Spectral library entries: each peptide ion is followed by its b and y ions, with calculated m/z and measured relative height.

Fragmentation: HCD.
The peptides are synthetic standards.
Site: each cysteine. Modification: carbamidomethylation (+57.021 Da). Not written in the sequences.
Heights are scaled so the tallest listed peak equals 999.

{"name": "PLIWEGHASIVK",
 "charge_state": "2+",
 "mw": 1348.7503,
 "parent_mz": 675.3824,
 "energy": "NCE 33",
 "ions": [[147.113,447,"y1"],[211.144,999,"b2"],[246.181,74,"y2"],[324.228,150,"b3"],[496.253,98,"b9++"],[570.314,81,"y10++"],[602.330,62,"b11++"],[639.350,65,"b5"],[711.415,244,"y7"],[840.457,220,"y8"],[904.468,126,"b8"],[1026.537,341,"y9"],[1104.584,98,"b10"],[1139.621,240,"y10"]]}

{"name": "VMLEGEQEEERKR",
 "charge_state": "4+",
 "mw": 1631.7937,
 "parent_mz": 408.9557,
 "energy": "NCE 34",
 "ions": [[175.119,999,"y1"],[230.161,78,"y3++"],[231.116,351,"b2"],[294.682,263,"y4++"],[303.214,148,"y2"],[344.200,127,"b3"],[359.204,231,"y5++"],[423.725,454,"y6++"],[487.754,332,"y7++"],[580.786,400,"y9++"],[645.308,311,"y10++"],[701.850,71,"y11++"]]}

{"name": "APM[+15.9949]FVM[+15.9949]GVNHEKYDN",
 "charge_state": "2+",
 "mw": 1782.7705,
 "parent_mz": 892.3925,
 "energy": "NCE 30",
 "ions": [[133.061,113,"y1"],[169.097,485,"b2"],[248.088,105,"y2"],[316.133,476,"b3"],[411.151,394,"y3"],[463.201,992,"b4"],[539.246,891,"y4"],[562.269,790,"b5"],[623.273,213,"b11++"],[668.289,437,"y5"],[687.321,581,"b12++"],[709.305,337,"b6"],[734.830,195,"y12++"],[766.326,198,"b7"],[768.852,438,"b13++"],[805.348,430,"y6"],[808.348,231,"y13++"],[826.366,552,"b14++"],[856.874,999,"y14++"],[919.390,664,"y7"],[1075.480,824,"y9"],[1116.496,156,"b10"],[1222.516,750,"y10"],[1245.539,175,"b11"],[1321.584,489,"y11"],[1468.653,321,"y12"]]}

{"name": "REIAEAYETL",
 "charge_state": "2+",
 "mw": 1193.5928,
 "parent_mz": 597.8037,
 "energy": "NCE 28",
 "ions": [[132.102,127,"y1"],[233.150,465,"y2"],[300.161,10,"b5++"],[335.680,41,"b6++"],[362.192,19,"y3"],[399.235,21,"b3"],[417.211,33,"b7++"],[470.272,35,"b4"],[481.733,37,"b8++"],[525.255,8,"y4"],[532.256,81,"b9++"],[599.315,190,"b5"],[670.352,541,"b6"],[833.415,579,"b7"],[962.458,999,"b8"],[1063.505,147,"b9"]]}

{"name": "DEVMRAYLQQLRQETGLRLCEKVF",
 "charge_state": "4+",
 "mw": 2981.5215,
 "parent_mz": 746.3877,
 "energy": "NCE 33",
 "ions": [[166.086,573,"y1"],[197.128,6,"y3++"],[245.077,235,"b2"],[265.155,265,"y2"],[316.147,11,"b5++"],[344.145,52,"b3"],[351.666,12,"b6++"],[393.250,24,"y3"],[433.197,6,"b7++"],[475.186,4,"b4"],[476.258,7,"y7++"],[489.739,14,"b8++"],[522.292,5,"y4"],[553.769,8,"b9++"],[611.834,22,"y10++"],[621.312,10,"b15+++"],[631.287,17,"b5"],[674.340,9,"b11++"],[676.356,45,"y11++"],[702.324,31,"b6"],[706.721,10,"y17+++"],[730.048,47,"b18+++"],[740.385,12,"y12++"],[752.390,32,"b12++"],[767.743,12,"b19+++"],[816.420,29,"b13++"],[821.086,62,"b20+++"],[864.100,341,"b21+++"],[880.941,65,"b14++"],[906.799,999,"b22+++"],[939.821,120,"b23+++"],[956.505,14,"y23+++"],[959.976,24,"b16++"],[978.471,23,"b8"],[1003.036,8,"y16++"],[1016.518,10,"b17++"],[1106.530,10,"b9"]]}

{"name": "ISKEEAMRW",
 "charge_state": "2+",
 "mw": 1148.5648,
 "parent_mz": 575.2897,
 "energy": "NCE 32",
 "ions": [[201.123,83,"b2"],[205.097,239,"y1"],[361.198,44,"y2"],[458.261,41,"b4"],[473.245,35,"b8++"],[475.232,393,"y7++"],[492.239,82,"y3"],[518.748,531,"y8++"],[563.276,200,"y4"],[692.318,449,"y5"],[821.361,999,"y6"],[949.456,228,"y7"],[1036.488,288,"y8"]]}

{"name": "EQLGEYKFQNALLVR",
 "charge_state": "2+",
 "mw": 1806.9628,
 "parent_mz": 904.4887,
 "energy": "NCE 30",
 "ions": [[175.119,284,"y1"],[258.108,514,"b2"],[274.187,126,"y2"],[371.193,94,"b3"],[387.271,176,"y3"],[428.214,63,"b4"],[500.355,119,"y4"],[544.832,110,"y9++"],[557.257,133,"b5"],[571.393,111,"y5"],[626.364,186,"y10++"],[654.815,23,"b11++"],[685.436,239,"y6"],[690.885,39,"y11++"],[711.357,12,"b12++"],[719.396,361,"y12++"],[720.320,65,"b6"],[775.938,683,"y13++"],[813.494,413,"y7"],[839.967,161,"y14++"],[848.415,34,"b7"],[960.562,999,"y8"],[995.483,78,"b8"],[1088.657,571,"y9"],[1123.542,46,"b9"],[1237.585,16,"b10"],[1251.721,510,"y10"],[1308.622,15,"b11"],[1380.763,114,"y11"],[1421.706,26,"b12"],[1437.785,430,"y12"],[1550.869,193,"y13"],[1633.858,17,"b14"]]}

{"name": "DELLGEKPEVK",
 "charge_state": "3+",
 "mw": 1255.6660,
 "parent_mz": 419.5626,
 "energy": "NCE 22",
 "ions": [[147.113,108,"y1"],[236.642,13,"y4++"],[245.077,373,"b2"],[246.181,143,"y2"],[300.689,47,"y5++"],[358.161,112,"b3"],[365.211,17,"y6++"],[375.224,51,"y3"],[393.206,16,"b7++"],[393.721,516,"y7++"],[450.263,583,"y8++"],[471.245,11,"b4"],[472.277,108,"y4"],[506.806,999,"y9++"],[528.266,45,"b5"],[571.327,57,"y10++"],[600.372,36,"y5"],[786.436,116,"y7"]]}

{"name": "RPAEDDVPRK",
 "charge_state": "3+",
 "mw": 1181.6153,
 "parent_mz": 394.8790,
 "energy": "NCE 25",
 "ions": [[200.637,136,"y3++"],[250.171,381,"y4++"],[254.161,76,"b2"],[307.685,98,"y5++"],[325.198,85,"b3"],[342.651,59,"b6++"],[365.198,58,"y6++"],[400.267,887,"y3"],[454.241,107,"b4"],[499.335,82,"y4"],[513.764,49,"y9++"],[569.268,136,"b5"],[614.362,63,"y5"],[684.295,999,"b6"],[729.389,44,"y6"]]}